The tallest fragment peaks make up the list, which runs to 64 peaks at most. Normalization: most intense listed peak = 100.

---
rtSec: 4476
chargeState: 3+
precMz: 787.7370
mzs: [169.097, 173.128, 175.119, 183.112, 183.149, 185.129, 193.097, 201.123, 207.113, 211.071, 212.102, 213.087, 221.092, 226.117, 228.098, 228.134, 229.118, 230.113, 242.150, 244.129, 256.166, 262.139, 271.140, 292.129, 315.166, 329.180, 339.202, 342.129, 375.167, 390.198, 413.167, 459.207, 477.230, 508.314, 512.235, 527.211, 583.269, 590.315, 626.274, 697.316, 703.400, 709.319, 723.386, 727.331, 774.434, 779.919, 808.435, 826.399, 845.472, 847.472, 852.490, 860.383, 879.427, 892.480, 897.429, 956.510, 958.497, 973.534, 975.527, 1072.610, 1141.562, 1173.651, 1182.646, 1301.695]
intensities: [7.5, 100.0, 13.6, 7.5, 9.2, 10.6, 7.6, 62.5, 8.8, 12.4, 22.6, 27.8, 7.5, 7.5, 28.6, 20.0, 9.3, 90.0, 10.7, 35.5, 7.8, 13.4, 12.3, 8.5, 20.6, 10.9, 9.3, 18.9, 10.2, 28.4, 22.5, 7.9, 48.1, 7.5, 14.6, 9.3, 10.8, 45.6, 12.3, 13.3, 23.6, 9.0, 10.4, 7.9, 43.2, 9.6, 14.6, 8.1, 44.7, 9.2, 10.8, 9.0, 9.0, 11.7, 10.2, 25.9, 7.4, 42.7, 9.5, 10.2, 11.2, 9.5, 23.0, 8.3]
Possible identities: {"SINPDEAVAYGATVQAAILSGADK": 0.99}
PTMs: none
Chemical formula: C102H165N27O37
Calculated mass: 2360.1860 Da
Share of listed intensity explained: 76%
Bonds covered: 16 of 23
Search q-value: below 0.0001
From protein: Protein heat shock protein Hsp70 (HSP70A, B7FQ84)
Position in protein: 363-386
Fragment ions: 173.128 -> a2 | 230.113 -> y5-H2O 2+ | 201.123 -> b2 | 477.230 -> y5 | 590.315 -> y6 | 845.472 -> y9 | 774.434 -> y8 | 973.534 -> y10 | 244.129 -> y2-H2O | 390.198 -> y4 | 213.087 -> internal-PD | 956.510 -> y10-NH3 | 703.400 -> y7 | 212.102 -> internal-NP | 413.167 -> internal-PDEA | 315.166 -> b3 | 228.134 -> internal-IN | 342.129 -> internal-PDE | 512.235 -> internal-PDEAV | 262.139 -> y2 | 271.140 -> internal-QAA | 329.180 -> internal-TVQ | 583.269 -> internal-PDEAVA | 242.150 -> internal-AVA | 185.129 -> internal-AI | 1072.610 -> y11 | 897.429 -> b9 | 1173.651 -> y12 | 879.427 -> b9-H2O | 709.319 -> b7-H2O | 292.129 -> internal-AYG | 1301.695 -> y14 | 826.399 -> b8 | 727.331 -> b7 | 256.166 -> internal-AAI | 193.097 -> internal-YG-CO | 221.092 -> internal-YG | 183.112 -> b2-H2O

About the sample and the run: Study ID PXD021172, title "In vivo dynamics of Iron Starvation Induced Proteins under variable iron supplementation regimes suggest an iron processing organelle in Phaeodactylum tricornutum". The sample comes from Phaeodactylum tricornutum. Conditions of this sample: material: cells. Peptides were produced with trypsin as the protease. Instrument used: Q Exactive Plus.